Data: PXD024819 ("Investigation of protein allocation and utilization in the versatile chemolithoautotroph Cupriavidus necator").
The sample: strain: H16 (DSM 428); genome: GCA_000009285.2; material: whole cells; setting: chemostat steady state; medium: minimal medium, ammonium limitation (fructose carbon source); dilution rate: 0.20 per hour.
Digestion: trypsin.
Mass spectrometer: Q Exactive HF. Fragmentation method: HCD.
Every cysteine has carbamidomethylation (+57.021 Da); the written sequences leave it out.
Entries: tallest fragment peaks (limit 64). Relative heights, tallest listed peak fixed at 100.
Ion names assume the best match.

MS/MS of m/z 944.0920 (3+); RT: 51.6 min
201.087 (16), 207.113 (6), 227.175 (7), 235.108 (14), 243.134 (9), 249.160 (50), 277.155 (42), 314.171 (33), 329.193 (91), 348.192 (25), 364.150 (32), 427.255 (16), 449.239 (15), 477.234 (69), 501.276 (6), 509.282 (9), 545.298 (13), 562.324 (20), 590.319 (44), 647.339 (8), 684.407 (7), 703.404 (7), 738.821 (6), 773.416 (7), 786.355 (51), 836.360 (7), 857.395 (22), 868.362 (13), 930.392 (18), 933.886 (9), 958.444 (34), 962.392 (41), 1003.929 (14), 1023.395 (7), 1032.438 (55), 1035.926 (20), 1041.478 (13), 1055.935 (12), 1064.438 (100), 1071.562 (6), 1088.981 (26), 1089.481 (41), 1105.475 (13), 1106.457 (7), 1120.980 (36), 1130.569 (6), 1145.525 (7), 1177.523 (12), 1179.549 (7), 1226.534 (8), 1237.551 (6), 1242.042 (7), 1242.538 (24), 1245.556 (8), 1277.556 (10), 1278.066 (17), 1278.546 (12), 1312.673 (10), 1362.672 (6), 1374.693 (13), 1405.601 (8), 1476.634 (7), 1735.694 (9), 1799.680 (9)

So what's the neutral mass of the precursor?
M = (m/z − 1.00728) × 3 = 2829.254 Da.

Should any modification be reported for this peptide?
Yes: oxidation on M17.

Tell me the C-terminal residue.
Arginine, R.

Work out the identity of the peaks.
ion	m/z
y3 +GPR	329.193
y7	786.355
y8 +A	857.395
y9 +T	958.444
y10 +M[Oxidation]	1105.475
y11 +H	1242.538
y12 +Y	1405.601
y13 +A	1476.634
y13++	738.821
y16++ +SGD	868.362
y17++ +M	933.886
y18++ +G	962.392
y19++ +F	1035.926
y20++ +G	1064.438
y21++ +I	1120.980
y22++ +L	1177.523
y23++ +E	1242.042
y24++ +A	1277.556
b2 +IY	277.155
b3 +A	348.192
b4 +E	477.234
b5 +L	590.319
b6 +I	703.404
y10-CH4SO	1041.478
y16-CH4SO++	836.360
y18-CH4SO++	930.392
y19-CH4SO++	1003.929
y20-CH4SO++	1032.438
y21-CH4SO++	1088.981
y22-CH4SO++	1145.525
y24-CH4SO++	1245.556
a2	249.160
a4	449.239
a5	562.324
internal AE	201.087
internal YA-CO	207.113
internal LI	227.175
internal YA	235.108
internal EL	243.134
internal AEL	314.171
internal YAE	364.150
internal AELI	427.255
y21-CH4SO++ 13C	1089.481
y24++ 13C	1278.066

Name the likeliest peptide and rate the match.
IYAELIGFGMSGDAYHM[Oxidation]TAPNMDGPR (almost certain, 99%)

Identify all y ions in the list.
y3, y7, y8, y9, y10, y11, y12, y13, y16, y17, y18, y19, y20, y21, y22, y23 and y24.

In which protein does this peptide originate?
3-oxoacyl-[acyl-carrier-protein] synthase 2 (fabF, Q0K8M3), residues 254 to 279.

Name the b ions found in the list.
b2, b3, b4, b5 and b6.